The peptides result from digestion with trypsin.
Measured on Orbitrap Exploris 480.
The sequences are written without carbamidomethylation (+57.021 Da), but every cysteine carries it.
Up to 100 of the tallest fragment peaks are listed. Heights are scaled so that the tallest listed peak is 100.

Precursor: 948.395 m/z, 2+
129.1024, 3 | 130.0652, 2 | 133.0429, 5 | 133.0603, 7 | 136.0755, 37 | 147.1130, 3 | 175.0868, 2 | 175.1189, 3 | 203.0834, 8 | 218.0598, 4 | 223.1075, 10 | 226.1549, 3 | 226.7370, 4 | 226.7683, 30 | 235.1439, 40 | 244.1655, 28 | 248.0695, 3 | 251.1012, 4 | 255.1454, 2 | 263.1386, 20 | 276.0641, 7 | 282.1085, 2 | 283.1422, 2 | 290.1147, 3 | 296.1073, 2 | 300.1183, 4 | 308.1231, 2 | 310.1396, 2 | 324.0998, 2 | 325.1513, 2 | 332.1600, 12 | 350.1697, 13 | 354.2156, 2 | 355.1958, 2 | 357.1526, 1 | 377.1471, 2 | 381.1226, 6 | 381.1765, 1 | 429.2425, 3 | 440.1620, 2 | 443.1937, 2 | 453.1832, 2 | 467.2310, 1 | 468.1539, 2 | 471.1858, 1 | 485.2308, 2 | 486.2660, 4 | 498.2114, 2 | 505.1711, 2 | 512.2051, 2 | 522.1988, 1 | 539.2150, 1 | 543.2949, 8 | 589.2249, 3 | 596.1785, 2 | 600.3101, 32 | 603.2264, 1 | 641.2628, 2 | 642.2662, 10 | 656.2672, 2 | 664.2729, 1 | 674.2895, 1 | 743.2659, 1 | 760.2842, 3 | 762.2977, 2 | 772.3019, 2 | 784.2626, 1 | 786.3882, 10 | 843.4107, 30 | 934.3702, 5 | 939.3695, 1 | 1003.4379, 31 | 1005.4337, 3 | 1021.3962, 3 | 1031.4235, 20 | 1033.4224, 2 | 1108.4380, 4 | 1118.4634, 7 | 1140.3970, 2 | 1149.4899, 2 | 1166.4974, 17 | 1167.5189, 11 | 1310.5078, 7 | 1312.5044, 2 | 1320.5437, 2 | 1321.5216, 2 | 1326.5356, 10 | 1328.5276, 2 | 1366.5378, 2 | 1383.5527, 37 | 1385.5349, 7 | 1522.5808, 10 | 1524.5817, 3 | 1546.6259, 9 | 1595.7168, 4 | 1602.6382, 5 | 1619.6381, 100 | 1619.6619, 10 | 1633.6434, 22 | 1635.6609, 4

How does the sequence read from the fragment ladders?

Given a precursor m/z of 948.395 and a charge of 2+, the neutral mass equals 1894.775 Da.

Here is the y series, read from the C-terminus and starting from water plus a proton (19.018):
y1 147.1130: +128.0952 = K
y2 244.1655: +97.0525 = P
y4 429.2425: +185.0770 = a gap that fits A + N, or G + Q (order open)
y5 486.2660: +57.0235 = G
y6 543.2949: +57.0289 = G
y7 600.3101: +57.0152 = G
y8 786.3882: +186.0781 = W
y9 843.4107: +57.0225 = G
y10 1003.4379: +160.0272 = C(+57.02)
y11 1166.4974: +163.0595 = Y
y12 1326.5356: +160.0382 = C(+57.02)
y13 1383.5527: +57.0171 = G
y14 1546.6259: +163.0732 = Y
y15 1633.6434: +87.0175 = S
Intact peptide (MH+) less the final y ion: 262.14 = a gap that fits V + Y (order open)

b series from the N-terminal end, starting value H+ (1.007):
b2 263.1386: +262.1313 = a gap that fits V + Y (order open)
b3 350.1697: +87.0311 = S
b ion 1524.5817: +1174.4120 = residues left unassigned
Going from the last b ion to the whole peptide (MH+ minus water): 353.19 = residues left unassigned

Given the precursor mass, the b ion at 1524.5817 and the y ion at 429.2425 break bonds that are 57.03 apart: G
Given the precursor mass, the b ion at 1524.5817 and the y ion at 244.1655 break bonds that are 128.04 apart: Q

Sequence with mass gaps: <262.1313>SYGCYCGWGGGGQPK.

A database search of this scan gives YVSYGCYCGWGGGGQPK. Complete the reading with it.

262.1313 Da is YV, whose residues add up to 262.132.
Whole peptide: calculated 1894.777 Da, measured 1894.775.

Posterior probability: 0.99
Interpreted peaks:
129.1024	y1-H2O
133.0429	immonium C(cam)
136.0755	immonium Y
147.1130	y1
218.0598	int(GC)
223.1075	int(SY-CO)
226.1549	y2-H2O
235.1439	a2
244.1655	y2
251.1012	int(SY)
263.1386	b2
283.1422	int(GQP)
290.1147	int(SYG-H2O)
296.1073	int(CY-CO)
308.1231	int(SYG)
324.0998	int(CY)
332.1600	b3-H2O
350.1697	b3
354.2156	y3-H2O
355.1958	y3-NH3
381.1226	int(YGC)
429.2425	y4
468.1539	int(SYGC)
486.2660	y5
543.2949	y6
600.3101	y7
786.3882	y8
843.4107	y9
1003.4379	y10
1149.4899	y11-NH3
1166.4974	y11
1326.5356	y12
1366.5378	y13-NH3
1383.5527	y13
1524.5817	b14
1546.6259	y14
1633.6434	y15